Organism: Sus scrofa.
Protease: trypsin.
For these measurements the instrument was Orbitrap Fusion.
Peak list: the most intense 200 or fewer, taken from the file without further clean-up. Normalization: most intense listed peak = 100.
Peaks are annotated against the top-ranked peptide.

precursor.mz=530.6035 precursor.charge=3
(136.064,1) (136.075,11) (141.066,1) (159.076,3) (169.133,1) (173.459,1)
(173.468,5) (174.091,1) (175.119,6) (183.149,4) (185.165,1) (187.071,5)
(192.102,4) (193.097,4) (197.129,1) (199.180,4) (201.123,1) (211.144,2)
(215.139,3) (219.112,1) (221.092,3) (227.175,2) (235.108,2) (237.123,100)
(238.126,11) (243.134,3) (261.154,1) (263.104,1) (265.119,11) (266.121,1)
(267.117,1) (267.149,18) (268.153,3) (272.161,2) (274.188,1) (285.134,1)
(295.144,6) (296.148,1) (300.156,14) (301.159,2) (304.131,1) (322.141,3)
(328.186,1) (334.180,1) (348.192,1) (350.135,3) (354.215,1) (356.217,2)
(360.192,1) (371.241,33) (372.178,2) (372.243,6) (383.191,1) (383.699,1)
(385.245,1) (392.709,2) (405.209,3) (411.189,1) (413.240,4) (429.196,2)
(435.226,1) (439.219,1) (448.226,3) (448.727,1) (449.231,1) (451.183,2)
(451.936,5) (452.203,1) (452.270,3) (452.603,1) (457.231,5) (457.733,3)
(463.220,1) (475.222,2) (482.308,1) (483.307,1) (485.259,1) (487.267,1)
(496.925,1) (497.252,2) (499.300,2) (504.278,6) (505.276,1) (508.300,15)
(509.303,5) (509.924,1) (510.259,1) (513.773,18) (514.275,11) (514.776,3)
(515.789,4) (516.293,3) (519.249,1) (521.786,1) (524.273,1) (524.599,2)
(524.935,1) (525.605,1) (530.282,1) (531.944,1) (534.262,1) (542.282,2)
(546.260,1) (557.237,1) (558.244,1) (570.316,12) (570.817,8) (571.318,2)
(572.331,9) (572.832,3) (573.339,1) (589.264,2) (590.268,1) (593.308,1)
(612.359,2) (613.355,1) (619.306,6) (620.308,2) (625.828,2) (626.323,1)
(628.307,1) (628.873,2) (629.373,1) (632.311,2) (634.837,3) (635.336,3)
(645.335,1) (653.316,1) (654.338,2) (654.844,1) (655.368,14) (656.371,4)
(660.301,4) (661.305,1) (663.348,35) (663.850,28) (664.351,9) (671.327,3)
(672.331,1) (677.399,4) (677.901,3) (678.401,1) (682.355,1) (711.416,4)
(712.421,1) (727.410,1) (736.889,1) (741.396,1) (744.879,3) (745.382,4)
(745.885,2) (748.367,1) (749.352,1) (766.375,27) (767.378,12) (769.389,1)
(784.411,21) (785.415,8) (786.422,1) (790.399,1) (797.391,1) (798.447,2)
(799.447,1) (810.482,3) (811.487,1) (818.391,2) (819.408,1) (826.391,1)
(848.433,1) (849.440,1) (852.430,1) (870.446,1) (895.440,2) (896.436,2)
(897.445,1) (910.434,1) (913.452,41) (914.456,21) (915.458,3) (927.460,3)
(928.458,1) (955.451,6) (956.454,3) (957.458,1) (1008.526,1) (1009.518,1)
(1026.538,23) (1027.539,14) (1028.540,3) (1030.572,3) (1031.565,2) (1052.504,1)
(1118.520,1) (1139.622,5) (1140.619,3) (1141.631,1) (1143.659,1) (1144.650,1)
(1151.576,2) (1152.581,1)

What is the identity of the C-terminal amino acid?
Arginine (R).

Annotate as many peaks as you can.
175.12 -> y1; 274.19 -> y2; 371.24 -> y3; 508.30 -> y4; 655.37 -> y5; 328.19 -> y5++; 784.41 -> y6; 392.71 -> y6++; 913.45 -> y7; 457.23 -> y7++; 1026.54 -> y8; 513.77 -> y8++; 1139.62 -> y9; 570.32 -> y9++; 634.84 -> y10++; 663.35 -> y11++; 744.88 -> y12++; 496.93 -> y12+++; 265.12 -> b2; 322.14 -> b3; 451.18 -> b4; 354.22 -> y3-NH3; 895.44 -> y7-H2O; 896.44 -> y7-NH3; 448.23 -> y7-H2O++; 1008.53 -> y8-H2O; 1009.52 -> y8-NH3; 625.83 -> y10-H2O++; 654.34 -> y11-H2O++; 304.13 -> b3-H2O; 546.26 -> b5-H2O; 237.12 -> a2; 524.60 -> precursor-H2O+++; 159.08 -> int. GE-CO; 169.13 -> int. PV-CO; 187.07 -> int. GE; 193.10 -> int. YG-CO; 197.13 -> int. PV; 199.18 -> int. IL-CO; 215.14 -> int. EI-CO; 221.09 -> int. YG; 227.18 -> int. IL; 243.13 -> int. EI; 285.13 -> int. FH; 300.16 -> int. GEI; 350.14 -> int. YGE; 356.22 -> int. EIL; 372.18 -> int. LEE; 413.24 -> int. GEIL; 463.22 -> int. YGEI; 485.26 -> int. EILE; 519.25 -> int. LEEF; 136.08 -> immonium Y; 238.13 -> a2 isotope; 266.12 -> b2 isotope; 301.16 -> int. GEI isotope; 372.24 -> y3 isotope; 448.73 -> y7-H2O++ isotope; 449.23 -> y7-H2O++ 2nd isotope; 457.73 -> y7++ isotope; 509.30 -> y4 isotope; 514.28 -> y8++ isotope; 514.78 -> y8++ 2nd isotope; 524.94 -> precursor-H2O+++ isotope; 570.82 -> y9++ isotope; 571.32 -> y9++ 2nd isotope; 635.34 -> y10++ isotope; 654.84 -> y11-H2O++ isotope; 656.37 -> y5 isotope; 663.85 -> y11++ isotope; 664.35 -> y11++ 2nd isotope; 745.38 -> y12++ isotope; 745.89 -> y12++ 2nd isotope; 785.42 -> y6 isotope; 786.42 -> y6 2nd isotope; 897.45 -> y7-NH3 isotope; 914.46 -> y7 isotope; 915.46 -> y7 2nd isotope; 1027.54 -> y8 isotope; 1028.54 -> y8 2nd isotope; 1140.62 -> y9 isotope; 1141.63 -> y9 2nd isotope

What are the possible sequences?
  TYGEILEEFHPVR (confident)